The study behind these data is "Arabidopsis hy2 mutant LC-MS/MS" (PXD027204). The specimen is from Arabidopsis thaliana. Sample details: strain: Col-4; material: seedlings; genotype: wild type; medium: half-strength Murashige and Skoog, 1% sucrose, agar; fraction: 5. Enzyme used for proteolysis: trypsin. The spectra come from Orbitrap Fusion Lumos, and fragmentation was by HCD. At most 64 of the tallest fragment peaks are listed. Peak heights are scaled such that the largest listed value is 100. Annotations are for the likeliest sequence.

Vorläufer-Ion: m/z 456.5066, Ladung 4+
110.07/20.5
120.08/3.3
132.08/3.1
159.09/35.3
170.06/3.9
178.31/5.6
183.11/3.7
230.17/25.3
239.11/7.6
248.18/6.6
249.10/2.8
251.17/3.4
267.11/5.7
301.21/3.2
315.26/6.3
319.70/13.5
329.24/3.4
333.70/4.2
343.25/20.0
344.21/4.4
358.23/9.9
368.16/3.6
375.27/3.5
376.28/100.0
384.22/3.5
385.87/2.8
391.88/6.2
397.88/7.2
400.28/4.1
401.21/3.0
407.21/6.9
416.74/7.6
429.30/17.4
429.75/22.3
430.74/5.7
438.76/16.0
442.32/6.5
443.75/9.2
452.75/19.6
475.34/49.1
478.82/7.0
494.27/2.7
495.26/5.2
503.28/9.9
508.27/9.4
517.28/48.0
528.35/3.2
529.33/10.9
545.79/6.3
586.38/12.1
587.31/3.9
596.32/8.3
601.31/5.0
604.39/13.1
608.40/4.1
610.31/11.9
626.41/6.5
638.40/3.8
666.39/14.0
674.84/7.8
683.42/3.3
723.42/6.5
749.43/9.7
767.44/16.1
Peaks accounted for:
ion	m/z
y1	376.28
y2	475.34
y3	604.39
b1	343.25
b2	529.33
b3	666.39
b3++	333.70
b4	767.44
b4++	384.22
b5++	452.75
b6++	517.28
b7++	610.31
b7+++	407.21
b8++	674.84
y3-H2O	586.38
b4-H2O	749.43
b5-H2O++	443.75
b6-H2O++	508.27
b7-H2O++	601.31
a1	315.26
a3	638.40
int(HT)	239.11
int(HE-H2O)	249.10
int(HE)	267.11
int(THE)	368.16
imm(H)	110.07
imm(W)	159.09
intact tag	230.17
Ranking:
#1 [TMT6plex]-LWHTHEWEVK[TMT6plex] - 0.99
Error: +2.3 ppm